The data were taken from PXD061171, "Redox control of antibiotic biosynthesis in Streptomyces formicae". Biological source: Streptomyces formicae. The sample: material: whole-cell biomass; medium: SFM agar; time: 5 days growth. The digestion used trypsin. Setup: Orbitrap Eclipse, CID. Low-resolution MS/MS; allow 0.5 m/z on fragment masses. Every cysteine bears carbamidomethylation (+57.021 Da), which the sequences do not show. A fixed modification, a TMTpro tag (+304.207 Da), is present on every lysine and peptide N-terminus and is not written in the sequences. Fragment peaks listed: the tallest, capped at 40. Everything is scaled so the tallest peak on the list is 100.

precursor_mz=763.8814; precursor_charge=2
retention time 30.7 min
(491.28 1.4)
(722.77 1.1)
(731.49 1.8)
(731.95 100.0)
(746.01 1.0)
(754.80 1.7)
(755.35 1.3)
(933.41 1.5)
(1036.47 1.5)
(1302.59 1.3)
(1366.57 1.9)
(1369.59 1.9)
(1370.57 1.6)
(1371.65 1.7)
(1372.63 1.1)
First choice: GESGGQISGQM(ox)R - 60% or another sequence or form - 40%
Neutral mass: 1525.748 Da
Peaks accounted for: none